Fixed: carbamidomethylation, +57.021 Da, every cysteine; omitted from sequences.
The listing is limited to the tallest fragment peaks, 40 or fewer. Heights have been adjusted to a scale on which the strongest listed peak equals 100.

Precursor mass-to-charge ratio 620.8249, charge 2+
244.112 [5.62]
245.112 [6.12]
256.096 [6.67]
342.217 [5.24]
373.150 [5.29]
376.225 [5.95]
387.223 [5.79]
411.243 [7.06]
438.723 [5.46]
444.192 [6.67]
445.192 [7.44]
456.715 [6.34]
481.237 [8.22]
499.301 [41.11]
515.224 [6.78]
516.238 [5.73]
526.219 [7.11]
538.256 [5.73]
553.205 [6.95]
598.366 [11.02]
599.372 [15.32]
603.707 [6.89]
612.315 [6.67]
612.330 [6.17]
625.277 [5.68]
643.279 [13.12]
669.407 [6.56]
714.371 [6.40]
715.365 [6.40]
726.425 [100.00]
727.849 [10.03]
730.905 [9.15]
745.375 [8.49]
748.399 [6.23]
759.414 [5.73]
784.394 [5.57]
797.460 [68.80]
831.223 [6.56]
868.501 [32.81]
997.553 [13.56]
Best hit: GWEAAGAVPAVGR
ID confidence: 0.99
Calculated monoisotopic mass: 1239.6360 Da | Error: -0.6 ppm | Share of listed intensity explained: 64% | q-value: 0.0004 | Organism: Chlamydomonas reinhardtii | Stretches of unproven order: G1-W2, P9-R13
Peak identities:
* 726.425 = y8
* 797.460 = y9
* 499.301 = y5
* 868.501 = y10
* 997.553 = y11
* 643.279 = b7
* 598.366 = y6
* 515.224 = b5
* 444.192 = b4
* 612.315 = precursor-NH3^2
* 669.407 = y7
* 625.277 = b7-H2O
* 244.112 = b2
* 373.150 = b3

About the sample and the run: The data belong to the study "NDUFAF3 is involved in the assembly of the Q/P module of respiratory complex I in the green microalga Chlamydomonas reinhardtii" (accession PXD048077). The sample material stems from Chlamydomonas reinhardtii. The proteins had been digested by trypsin. The measurements were made on Q Exactive.